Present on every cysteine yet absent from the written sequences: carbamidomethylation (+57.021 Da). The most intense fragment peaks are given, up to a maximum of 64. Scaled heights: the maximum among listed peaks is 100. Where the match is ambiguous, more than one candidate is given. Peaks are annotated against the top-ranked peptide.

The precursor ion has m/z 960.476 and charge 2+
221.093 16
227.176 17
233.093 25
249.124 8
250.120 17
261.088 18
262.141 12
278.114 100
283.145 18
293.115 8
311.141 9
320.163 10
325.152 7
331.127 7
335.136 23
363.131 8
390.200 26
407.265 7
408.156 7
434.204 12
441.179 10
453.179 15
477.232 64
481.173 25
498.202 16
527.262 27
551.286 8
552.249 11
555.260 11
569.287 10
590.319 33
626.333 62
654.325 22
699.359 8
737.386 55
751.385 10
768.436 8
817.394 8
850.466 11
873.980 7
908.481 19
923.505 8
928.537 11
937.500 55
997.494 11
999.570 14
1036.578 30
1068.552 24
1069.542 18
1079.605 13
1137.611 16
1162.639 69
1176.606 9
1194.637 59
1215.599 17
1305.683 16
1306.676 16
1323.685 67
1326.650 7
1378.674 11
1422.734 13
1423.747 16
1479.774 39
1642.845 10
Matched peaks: 262.141 (y2), 390.200 (y4), 477.232 (y5), 590.319 (y6), 737.386 (y7), 850.466 (y8), 937.500 (y9), 1036.578 (y10), 1137.611 (y11), 1194.637 (y12), 1323.685 (y13), 1422.734 (y14), 1479.774 (y15), 1642.845 (y16), 278.114 (b2), 441.179 (b3), 498.202 (b4), 1305.683 (y13-H2O), 1306.676 (y13-NH3), 261.088 (b2-NH3), 481.173 (b4-NH3), 250.120 (a2), 221.093 (int. YG), 320.163 (int. YGV), 331.127 (int. SGAD), 335.136 (int. NYG), 434.204 (int. NYGV), 1423.747 (y14 M+1)
Interpretation: YNYGVEGTVSIFLSGADK
Reliability: 0.99
Formula: C87H130N20O29 | Calculated mass: 1918.9313 Da | Bond coverage: 14 of 17 | Species: Galleria mellonella | Precursor neutral mass: 1918.937 Da

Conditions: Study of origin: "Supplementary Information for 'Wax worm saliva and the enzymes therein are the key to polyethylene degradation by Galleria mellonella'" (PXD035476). The origin of the sample is Galleria mellonella. The sample: material: saliva; time: larva; medium: beeswax. Enzymatic digestion was performed using trypsin. Tandem mass spectra were obtained on Q Exactive HF.